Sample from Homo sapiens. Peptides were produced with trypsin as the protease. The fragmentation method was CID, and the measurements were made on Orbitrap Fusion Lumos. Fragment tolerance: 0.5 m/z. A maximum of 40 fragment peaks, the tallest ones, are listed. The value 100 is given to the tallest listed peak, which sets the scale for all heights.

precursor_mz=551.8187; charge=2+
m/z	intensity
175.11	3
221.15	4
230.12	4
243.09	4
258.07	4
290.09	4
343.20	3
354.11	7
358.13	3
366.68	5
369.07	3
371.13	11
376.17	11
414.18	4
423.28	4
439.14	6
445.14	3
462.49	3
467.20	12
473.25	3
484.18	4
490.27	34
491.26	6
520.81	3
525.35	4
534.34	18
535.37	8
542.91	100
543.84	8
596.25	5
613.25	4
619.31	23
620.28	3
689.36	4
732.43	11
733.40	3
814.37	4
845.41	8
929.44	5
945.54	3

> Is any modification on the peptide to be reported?
Yes, this peptide has a TMT 6/10/11-plex tag on K7.

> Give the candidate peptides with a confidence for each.
QEILENK(tmt) (prob. 98%)

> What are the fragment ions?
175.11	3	?
221.15	4	?
230.12	4	a2
243.09	4	?
258.07	4	b2
290.09	4	?
343.20	3	a3
354.11	7	b3-NH3
358.13	3	?
366.68	5	y4++
369.07	3	?
371.13	11	b3
376.17	11	y1
414.18	4	?
423.28	4	y5++
439.14	6	?
445.14	3	?
462.49	3	?
467.20	12	b4-NH3
473.25	3	y2-NH3
484.18	4	b4
490.27	34	y2
491.26	6	y2 iso1
520.81	3	?
525.35	4	?
534.34	18	?
535.37	8	?
542.91	100	precursor-H2O++
543.84	8	?
596.25	5	b5-NH3
613.25	4	b5
619.31	23	y3
620.28	3	y3 iso1
689.36	4	?
732.43	11	y4
733.40	3	y4 iso1
814.37	4	?
845.41	8	y5
929.44	5	?
945.54	3	?

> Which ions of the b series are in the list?
b2, b3, b4 and b5.

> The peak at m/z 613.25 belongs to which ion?
The peak at m/z 613.25 is b5: the first 5 residues (QEILE), charge 1+.

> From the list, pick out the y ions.
y1, y2, y3, y4 and y5.